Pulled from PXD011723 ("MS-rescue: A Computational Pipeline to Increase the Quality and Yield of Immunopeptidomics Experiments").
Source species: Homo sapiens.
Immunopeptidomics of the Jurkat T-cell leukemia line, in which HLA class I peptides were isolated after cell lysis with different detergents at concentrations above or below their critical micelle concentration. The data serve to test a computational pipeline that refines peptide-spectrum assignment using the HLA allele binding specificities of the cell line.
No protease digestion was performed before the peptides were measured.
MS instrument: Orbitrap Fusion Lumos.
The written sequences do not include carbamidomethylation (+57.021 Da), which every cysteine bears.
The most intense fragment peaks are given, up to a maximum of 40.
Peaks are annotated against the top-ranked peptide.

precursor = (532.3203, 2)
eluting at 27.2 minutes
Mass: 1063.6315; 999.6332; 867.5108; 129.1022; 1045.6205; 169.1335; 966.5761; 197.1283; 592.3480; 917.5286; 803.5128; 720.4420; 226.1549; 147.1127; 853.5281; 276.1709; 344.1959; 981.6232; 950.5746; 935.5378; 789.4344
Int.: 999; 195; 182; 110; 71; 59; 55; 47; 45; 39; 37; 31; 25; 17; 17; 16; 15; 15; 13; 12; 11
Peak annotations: y1 = 147.1127 | y5 = 592.3480 | y6 = 720.4420 | y7 = 867.5108 | y8 = 966.5761 | b2 = 197.1283 | b3 = 344.1959 | b7 = 789.4344 | b8 = 917.5286 | y1-18 = 129.1022 | y7-64 = 803.5128 | b8-64 = 853.5281 | a2 = 169.1335 | prec = 1063.6315
Rank 1: PVFKGIM[+15.9949]KK
P(correct): 0.99
Calculated monoisotopic mass: 1062.6260 Da | Intensity explained: 83% | Organism: Homo sapiens | Neutral mass: 1062.626 Da | Residues whose order the peaks leave open: G5-M7